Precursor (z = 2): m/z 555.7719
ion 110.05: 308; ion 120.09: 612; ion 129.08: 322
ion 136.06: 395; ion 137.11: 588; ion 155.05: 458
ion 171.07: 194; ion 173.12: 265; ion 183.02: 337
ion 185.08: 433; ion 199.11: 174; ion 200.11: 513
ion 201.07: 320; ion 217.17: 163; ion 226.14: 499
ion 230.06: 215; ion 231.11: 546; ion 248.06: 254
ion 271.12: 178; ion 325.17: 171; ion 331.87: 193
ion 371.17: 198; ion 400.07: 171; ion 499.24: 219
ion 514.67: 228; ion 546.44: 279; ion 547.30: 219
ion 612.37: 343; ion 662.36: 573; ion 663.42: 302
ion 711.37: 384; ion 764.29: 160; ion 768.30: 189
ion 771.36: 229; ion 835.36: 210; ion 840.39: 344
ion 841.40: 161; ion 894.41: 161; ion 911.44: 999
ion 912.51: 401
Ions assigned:
155.05  y1 +K(+8)
226.14  y2 +A
325.17  y3 +V
764.29  y6 +EM(ox)Y
835.36  y7 +A
137.11  y1-H2O
768.30  b6-H2O
248.06  a2
120.09  Imm-F
136.06  Imm-Y
Shortlist:
#1 QFAEM(ox)YVAK(+8) (0.99)
Mods: oxidation on M5 and a heavy SILAC label on K9
Intensity explained: 27%
Species: Homo sapiens
Order taken from the database: Q1-F2, E4-Y6

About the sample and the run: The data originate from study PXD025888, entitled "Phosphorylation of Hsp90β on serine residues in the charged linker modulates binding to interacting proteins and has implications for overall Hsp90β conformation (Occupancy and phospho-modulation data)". This sample is of Homo sapiens origin. Instrument | Orbitrap Fusion. MS2 resolution: low (0.5 m/z tolerance).